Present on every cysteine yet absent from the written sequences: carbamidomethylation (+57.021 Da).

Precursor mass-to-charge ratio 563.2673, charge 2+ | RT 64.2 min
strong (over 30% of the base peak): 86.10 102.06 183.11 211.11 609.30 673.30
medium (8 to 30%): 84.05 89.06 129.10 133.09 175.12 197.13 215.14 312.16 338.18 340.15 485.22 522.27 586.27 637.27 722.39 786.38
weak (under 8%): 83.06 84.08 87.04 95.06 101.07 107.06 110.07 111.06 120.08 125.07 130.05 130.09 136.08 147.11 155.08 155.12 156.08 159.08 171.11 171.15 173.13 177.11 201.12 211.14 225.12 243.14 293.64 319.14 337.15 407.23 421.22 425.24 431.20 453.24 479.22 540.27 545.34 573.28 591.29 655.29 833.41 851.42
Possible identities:
1. [Gln->pyro-Glu]-QVELSTM[Oxidation]YR - 99%
Mods: cyclisation to pyroglutamate on the N-terminus and oxidation on M7; Chemical formula: C48H76N12O17S; Theoretical neutral mass: 1124.5172 Da; Backbone bonds with an ion: 7 of 8; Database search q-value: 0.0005; Stretches of unproven order: Q1-V2
Marked peaks: a1 = 84.05, L/I immonium = 86.10, Q immonium = 101.07, E immonium = 102.06, Y immonium = 136.08, int. LS-28 = 173.13, y1 = 175.12, a2 = 183.11, int. LS = 201.12, b2 = 211.11, int. EL-28 = 215.14, int. EL-18 = 225.12, int. EL = 243.14, y4^2 = 293.64, a3 = 312.16, y5^2 = 337.15, y2 = 338.18, b3 = 340.15, y3-64 = 421.22, a4 = 425.24, b4 = 453.24, y3 = 485.22, y4-64 = 522.27, b5 = 540.27, y4 = 586.27, y5-64 = 609.30, y5-18 = 655.29, y5 = 673.30, y6-64 = 722.39, y6 = 786.38

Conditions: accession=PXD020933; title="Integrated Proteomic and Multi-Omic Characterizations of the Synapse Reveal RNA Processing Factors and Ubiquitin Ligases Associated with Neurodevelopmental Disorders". The study covers Homo sapiens and Mus musculus. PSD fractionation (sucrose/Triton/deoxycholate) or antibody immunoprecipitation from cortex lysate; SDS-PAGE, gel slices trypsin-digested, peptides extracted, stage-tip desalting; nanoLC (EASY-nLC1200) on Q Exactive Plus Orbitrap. Sample details: material: cortex; genotype: wild type; treatment: immunoprecipitation with anti-CUL3; time: adult; extract: immunoprecipitate. The proteins underwent trypsin digestion. MS/MS fragmentation: HCD.